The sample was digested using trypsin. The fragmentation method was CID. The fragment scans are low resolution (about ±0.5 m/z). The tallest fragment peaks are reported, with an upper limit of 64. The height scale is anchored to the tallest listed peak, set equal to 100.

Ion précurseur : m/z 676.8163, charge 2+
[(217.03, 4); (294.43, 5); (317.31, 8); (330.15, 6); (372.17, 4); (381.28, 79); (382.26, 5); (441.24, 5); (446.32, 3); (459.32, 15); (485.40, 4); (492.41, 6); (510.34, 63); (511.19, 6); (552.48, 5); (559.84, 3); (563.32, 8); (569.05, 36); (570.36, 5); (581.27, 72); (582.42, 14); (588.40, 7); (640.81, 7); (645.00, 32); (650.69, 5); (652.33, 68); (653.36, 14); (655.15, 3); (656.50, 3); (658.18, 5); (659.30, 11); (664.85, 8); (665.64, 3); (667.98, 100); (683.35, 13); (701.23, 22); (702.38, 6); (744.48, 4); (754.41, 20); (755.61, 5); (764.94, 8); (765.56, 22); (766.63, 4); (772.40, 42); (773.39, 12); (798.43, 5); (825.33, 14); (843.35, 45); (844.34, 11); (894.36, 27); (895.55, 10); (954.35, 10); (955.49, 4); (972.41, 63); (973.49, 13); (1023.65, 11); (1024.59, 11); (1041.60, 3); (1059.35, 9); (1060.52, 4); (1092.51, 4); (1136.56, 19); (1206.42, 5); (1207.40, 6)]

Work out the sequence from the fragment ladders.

With a charge of 2+, the precursor at m/z 676.8163 amounts to 1351.618 Da as a neutral molecule.

We read the y series from the C-terminus, starting from water plus a proton (19.018):
y 381.28: +362.26 = a gap (residues unknown)
y 510.34: +129.06 = E
y 581.27: +70.93 = A
y 652.33: +71.06 = A
y 765.56: +113.23 = L/I
y 894.36: +128.80 = E
y 1023.65: +129.29 = E
y 1136.56: +112.91 = L/I
From the final y ion to the whole peptide (MH+): 216.07 = a gap that may be C + L/I, or D + T, or E + S (this step gives no order)

The b-ion series, read from the N-terminus, with a start of 1.007 (one proton):
b2 217.03: +216.02 = a gap that may be C + L/I, or D + T, or E + S (this step gives no order)
b3 330.15: +113.12 = L/I
b4 459.32: +129.17 = E
b5 588.40: +129.08 = E
b6 701.23: +112.83 = L/I
b7 772.40: +71.17 = A
b8 843.35: +70.95 = A
b9 972.41: +129.06 = E
b10 1059.35: +86.94 = S
b11 1206.42: +147.07 = perhaps F, or M(+15.99)
Last b -> MH+ - H2O (whole peptide): 128.19 = K/Q

What the steps support is <216.02>LEELAAES<147.07>(K/Q); they leave the rest open. L is written for L/I.

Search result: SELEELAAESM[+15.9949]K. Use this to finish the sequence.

SE weighs 216.075, for the gap of 216.02.
M[+15.9949] weighs 147.035, for the gap of 147.07.
Total: 1351.618 Da calculated, 1351.618 Da from the precursor.

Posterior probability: 99%
Annotation: y_3 at 381.28 | y_4 at 510.34 | y_5 at 581.27 | y_6 at 652.33 | y_7 at 765.56 | y_8 at 894.36 | y_9 at 1023.65 | y_10 at 1136.56 | y_10^2 at 569.05 | b_2 at 217.03 | b_3 at 330.15 | b_4 at 459.32 | b_5 at 588.40 | b_6 at 701.23 | b_7 at 772.40 | b_8 at 843.35 | b_9 at 972.41 | b_10 at 1059.35 | b_11 at 1206.42 | y_5-H2O at 563.32 | b_4-H2O at 441.24 | b_5-H2O at 570.36 | b_6-H2O at 683.35 | b_7-H2O at 754.41 | b_8-H2O at 825.33 | b_9-H2O at 954.35 | b_10-H2O at 1041.60 | a_7 at 744.48 | prec-H2O^2 at 667.98 | y_3 iso1 at 382.26 | y_4 iso1 at 511.19 | y_5 iso1 at 582.42 | y_6 iso1 at 653.36 | b_6 iso1 at 702.38 | b_7-H2O iso1 at 755.61 | y_7 iso1 at 766.63 | b_7 iso1 at 773.39 | b_8 iso1 at 844.34 | y_8 iso1 at 895.55 | b_9-H2O iso1 at 955.49 | b_9 iso1 at 973.49 | b_10 iso1 at 1060.52